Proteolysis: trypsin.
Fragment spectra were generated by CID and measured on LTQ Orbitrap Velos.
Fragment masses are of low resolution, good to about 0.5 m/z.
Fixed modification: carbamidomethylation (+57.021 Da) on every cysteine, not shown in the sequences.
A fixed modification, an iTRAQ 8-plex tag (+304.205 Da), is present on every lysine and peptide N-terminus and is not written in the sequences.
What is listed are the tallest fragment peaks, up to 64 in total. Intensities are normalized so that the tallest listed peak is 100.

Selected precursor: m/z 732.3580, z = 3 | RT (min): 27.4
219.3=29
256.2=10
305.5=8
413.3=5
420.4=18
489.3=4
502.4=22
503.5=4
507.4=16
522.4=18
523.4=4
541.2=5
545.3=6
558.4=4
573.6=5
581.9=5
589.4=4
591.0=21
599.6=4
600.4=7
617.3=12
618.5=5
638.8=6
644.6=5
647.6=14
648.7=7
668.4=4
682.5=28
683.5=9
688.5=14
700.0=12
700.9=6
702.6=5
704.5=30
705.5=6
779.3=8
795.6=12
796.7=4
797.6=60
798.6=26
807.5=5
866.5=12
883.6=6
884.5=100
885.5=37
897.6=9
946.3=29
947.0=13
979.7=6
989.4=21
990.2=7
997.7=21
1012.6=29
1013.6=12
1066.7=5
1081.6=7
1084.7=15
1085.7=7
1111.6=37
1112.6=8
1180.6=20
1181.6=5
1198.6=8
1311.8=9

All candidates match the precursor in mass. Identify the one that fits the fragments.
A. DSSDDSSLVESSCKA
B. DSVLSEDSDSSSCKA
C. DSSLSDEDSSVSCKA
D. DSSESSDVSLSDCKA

It's D: DSSESSDVSLSDCKA. Matching the b and y ions to the spectrum gives 7 for A, 6 for B, 5 for C and 13 for D.

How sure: 99%
Interpreted peaks: 420.4 = b(1) | 489.3 = b(2)-H2O | 507.4 = b(2) | 522.4 = y(2) | 523.4 = y(2) 13C | 591.0 = b(9)-H2O(2+) | 647.6 = b(10)-H2O(2+) | 682.5 = y(3) | 683.5 = y(3) 13C | 700.0 = b(11)(2+) | 797.6 = y(4) | 798.6 = y(4) 13C | 866.5 = y(5)-H2O | 884.5 = y(5) | 885.5 = y(5) 13C | 897.6 = b(6) | 979.7 = y(6)-H2O | 997.7 = y(6) | 1012.6 = b(7) | 1013.6 = b(7) 13C | 1066.7 = y(7)-H2O | 1084.7 = y(7) | 1085.7 = y(7) 13C | 1111.6 = b(8) | 1112.6 = b(8) 13C | 1180.6 = b(9)-H2O | 1181.6 = b(9)-H2O 13C | 1198.6 = b(9) | 1311.8 = b(10)